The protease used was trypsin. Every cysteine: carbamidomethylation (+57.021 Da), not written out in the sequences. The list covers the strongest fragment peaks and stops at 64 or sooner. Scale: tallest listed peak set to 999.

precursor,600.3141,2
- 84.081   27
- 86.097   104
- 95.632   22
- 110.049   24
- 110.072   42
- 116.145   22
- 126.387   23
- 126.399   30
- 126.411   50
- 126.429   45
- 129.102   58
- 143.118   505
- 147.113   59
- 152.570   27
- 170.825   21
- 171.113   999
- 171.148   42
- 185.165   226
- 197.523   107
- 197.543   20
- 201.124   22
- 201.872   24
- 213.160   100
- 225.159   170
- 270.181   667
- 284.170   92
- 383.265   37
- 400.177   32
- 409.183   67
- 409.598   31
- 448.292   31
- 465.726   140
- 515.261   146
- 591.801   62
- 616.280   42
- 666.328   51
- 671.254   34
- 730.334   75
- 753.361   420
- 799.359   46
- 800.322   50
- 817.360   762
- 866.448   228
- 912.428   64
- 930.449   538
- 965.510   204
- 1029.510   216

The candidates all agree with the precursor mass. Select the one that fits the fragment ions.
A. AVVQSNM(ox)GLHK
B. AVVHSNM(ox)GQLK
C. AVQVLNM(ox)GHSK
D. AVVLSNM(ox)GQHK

Candidate D, AVVLSNM(ox)GQHK. Matched b and y ions by option: 8 for A, 7 for B, 4 for C and 13 for D.

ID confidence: secure
Fragment annotation: 84.081 (immonium K-NH3), 86.097 (immonium L/I), 110.072 (immonium H), 129.102 (y1-H2O), 143.118 (a2), 147.113 (y1), 171.113 (b2), 185.165 (internal-VL-CO), 201.124 (internal-LS), 213.160 (internal-VL), 270.181 (b3), 284.170 (y2), 383.265 (b4), 400.177 (y7-H2O++), 409.183 (y7++), 465.726 (y8++), 515.261 (y9++), 591.801 (p-NH3++), 616.280 (y5), 666.328 (y6-CH4SO), 730.334 (y6), 753.361 (y7-CH4SO), 799.359 (y7-H2O), 800.322 (y7-NH3), 817.360 (y7), 866.448 (y8-CH4SO), 912.428 (y8-H2O), 930.449 (y8), 965.510 (y9-CH4SO), 1029.510 (y9)